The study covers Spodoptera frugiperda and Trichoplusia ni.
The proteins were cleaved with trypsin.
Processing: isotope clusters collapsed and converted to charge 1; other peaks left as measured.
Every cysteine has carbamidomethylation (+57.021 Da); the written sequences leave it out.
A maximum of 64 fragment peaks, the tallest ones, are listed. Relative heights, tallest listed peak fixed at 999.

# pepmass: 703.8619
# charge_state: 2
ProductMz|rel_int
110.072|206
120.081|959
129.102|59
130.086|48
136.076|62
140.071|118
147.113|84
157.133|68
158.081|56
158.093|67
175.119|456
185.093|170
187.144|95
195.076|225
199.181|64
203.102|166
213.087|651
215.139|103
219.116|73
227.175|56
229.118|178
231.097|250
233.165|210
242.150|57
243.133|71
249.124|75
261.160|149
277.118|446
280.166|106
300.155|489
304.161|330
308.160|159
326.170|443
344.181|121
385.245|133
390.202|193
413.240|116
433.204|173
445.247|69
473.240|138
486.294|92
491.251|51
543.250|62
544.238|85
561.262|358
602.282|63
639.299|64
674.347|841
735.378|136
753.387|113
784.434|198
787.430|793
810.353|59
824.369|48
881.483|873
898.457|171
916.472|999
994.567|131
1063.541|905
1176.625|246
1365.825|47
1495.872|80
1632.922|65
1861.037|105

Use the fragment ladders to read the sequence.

The precursor ion (m/z 703.8619, charge 2+) has a neutral mass of 1405.709 Da.

y ladder as read from the C-terminus, with water plus a proton (19.018) as the base:
y1 175.119: +156.101 = R
y2 304.161: +129.042 = E
y3 433.204: +129.043 = E
y4 561.262: +128.058 = Q
y5 674.347: +113.085 = L/I
y6 787.430: +113.083 = L/I
y7 916.472: +129.042 = E
y8 1063.541: +147.069 = F
y9 1176.625: +113.084 = L/I
Delta mass, final y ion to intact peptide (MH+): 230.09 = possibly E + T, or M + V (order not shown)

b ladder, starting at 1.007 for a proton, read from the N-terminus:
b2 231.097: +230.090 = possibly E + T, or M + V (order not shown)
b3 344.181: +113.084 = L/I
b4 491.251: +147.070 = F

Together the steps give {230.090}LFELLQEER, with each open stretch written as its mass. Read L as L or I.

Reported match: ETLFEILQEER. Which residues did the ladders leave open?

230.090 Da is ET, whose residues add up to 230.090.
Calculated mass 1405.709 Da; observed 1405.709 Da.

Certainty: 0.99
Fragment ions: 120.08 -> F immonium | 158.09 -> y1-NH3 | 175.12 -> y1 | 187.14 -> int TL-CO | 199.18 -> int IL-CO | 203.10 -> a2 | 213.09 -> b2-H2O | 215.14 -> int TL | 227.18 -> int IL | 231.10 -> b2 | 233.17 -> int LF-CO | 242.15 -> int LQ | 243.13 -> int EI | 249.12 -> int FE-CO | 261.16 -> int LF | 277.12 -> int FE | 304.16 -> y2 | 326.17 -> b3-H2O | 344.18 -> b3 | 390.20 -> int LFE | 433.20 -> y3 | 473.24 -> b4-H2O | 491.25 -> b4 | 543.25 -> y4-H2O | 544.24 -> y4-NH3 | 561.26 -> y4 | 602.28 -> b5-H2O | 674.35 -> y5 | 787.43 -> y6 | 898.46 -> y7-H2O | 916.47 -> y7 | 1063.54 -> y8 | 1176.63 -> y9